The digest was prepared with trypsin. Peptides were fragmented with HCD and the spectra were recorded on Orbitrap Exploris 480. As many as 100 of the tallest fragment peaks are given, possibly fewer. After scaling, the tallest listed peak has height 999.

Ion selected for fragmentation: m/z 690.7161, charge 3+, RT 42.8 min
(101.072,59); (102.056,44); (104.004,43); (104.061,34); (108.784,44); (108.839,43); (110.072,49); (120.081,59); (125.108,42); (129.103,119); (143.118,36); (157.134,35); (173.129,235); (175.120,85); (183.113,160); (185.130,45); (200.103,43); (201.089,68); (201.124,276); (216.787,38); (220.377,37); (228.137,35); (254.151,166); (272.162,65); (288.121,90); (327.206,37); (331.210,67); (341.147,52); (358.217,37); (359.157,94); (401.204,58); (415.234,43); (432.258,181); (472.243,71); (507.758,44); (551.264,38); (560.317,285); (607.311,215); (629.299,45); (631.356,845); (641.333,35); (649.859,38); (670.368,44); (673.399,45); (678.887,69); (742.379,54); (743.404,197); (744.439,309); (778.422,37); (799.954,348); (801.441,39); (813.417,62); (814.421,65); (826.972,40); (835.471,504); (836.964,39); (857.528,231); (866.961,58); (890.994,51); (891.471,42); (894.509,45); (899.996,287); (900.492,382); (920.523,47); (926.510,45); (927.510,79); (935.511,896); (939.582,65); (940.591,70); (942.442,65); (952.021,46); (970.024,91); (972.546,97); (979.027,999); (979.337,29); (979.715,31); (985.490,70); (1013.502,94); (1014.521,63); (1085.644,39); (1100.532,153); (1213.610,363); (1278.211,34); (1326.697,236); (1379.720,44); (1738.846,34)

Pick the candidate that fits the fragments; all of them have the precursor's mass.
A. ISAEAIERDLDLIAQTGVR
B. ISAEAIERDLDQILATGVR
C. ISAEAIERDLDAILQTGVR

The answer is ISAEAIERDLDLIAQTGVR, option A. In terms of matched b and y ions, the counts are 24 for A, 20 for B and 22 for C.

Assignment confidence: 99%
Ion assignments:
| m/z | ion |
|---|---|
| 101.072 | imm. Q |
| 102.056 | imm. E |
| 157.134 | AI-CO internal |
| 173.129 | a(2) |
| 175.120 | y(1) |
| 183.113 | b(2)-H2O |
| 185.130 | AI internal |
| 200.103 | AQ internal |
| 201.089 | AE internal |
| 201.124 | b(2) |
| 254.151 | b(3)-H2O |
| 272.162 | b(3) |
| 288.121 | SAE internal |
| 331.210 | y(3) |
| 359.157 | SAEA internal |
| 401.204 | b(4) |
| 415.234 | y(4)-NH3 |
| 432.258 | y(4) |
| 472.243 | b(5) |
| 560.317 | y(5) |
| 607.311 | b(11)^2 |
| 631.356 | y(6) |
| 670.368 | y(12)-NH3^2 |
| 678.887 | y(12)^2 |
| 743.404 | y(13)^2 |
| 744.439 | y(7) |
| 799.954 | y(14)^2 |
| 835.471 | y(15)^2 |
| 857.528 | y(8) |
| 890.994 | y(16)-H2O^2 |
| 891.471 | y(16)-NH3^2 |
| 899.996 | y(16)^2 |
| 900.492 | y(16)^2 iso1 |
| 926.510 | y(17)-H2O^2 |
| 935.511 | y(17)^2 |
| 970.024 | y(18)-H2O^2 |
| 972.546 | y(9) |
| 979.027 | y(18)^2 |
| 985.490 | b(9) |
| 1085.644 | y(10) |
| 1213.610 | b(11) |
| 1326.697 | b(12) |